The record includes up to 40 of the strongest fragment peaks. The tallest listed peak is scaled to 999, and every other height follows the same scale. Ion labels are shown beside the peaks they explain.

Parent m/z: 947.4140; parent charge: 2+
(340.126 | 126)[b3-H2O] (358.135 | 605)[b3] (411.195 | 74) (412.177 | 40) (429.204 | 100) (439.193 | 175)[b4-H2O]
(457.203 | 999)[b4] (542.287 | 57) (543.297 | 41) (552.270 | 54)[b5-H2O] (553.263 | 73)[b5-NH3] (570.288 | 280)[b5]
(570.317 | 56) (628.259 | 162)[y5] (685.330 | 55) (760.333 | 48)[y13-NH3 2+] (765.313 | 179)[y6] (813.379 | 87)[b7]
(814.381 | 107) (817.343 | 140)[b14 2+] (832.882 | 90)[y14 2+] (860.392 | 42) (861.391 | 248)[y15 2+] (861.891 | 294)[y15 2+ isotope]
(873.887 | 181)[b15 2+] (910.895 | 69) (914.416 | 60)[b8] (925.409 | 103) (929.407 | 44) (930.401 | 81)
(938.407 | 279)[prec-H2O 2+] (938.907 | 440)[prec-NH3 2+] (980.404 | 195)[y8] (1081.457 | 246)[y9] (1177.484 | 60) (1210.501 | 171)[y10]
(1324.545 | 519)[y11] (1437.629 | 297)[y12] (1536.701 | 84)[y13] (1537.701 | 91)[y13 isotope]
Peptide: [Carbamidomethyl]-DGQVINETSQHHDDLE - good or D[Carbamidomethyl]GQVINETSQHHDDLE - speculative
Positional isomers that this scan does not fully resolve.
Modifications: carbamidomethylation on the N-terminus
Precursor error: -0.1 ppm
Cleavages seen: 12 of 15
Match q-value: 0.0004
Protein match: Vimentin (VIM, P08670)
Protein's organism: Homo sapiens

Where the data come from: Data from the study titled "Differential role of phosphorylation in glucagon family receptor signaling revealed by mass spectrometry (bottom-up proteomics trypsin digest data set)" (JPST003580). organism=Homo sapiens. For digestion, trypsin was used.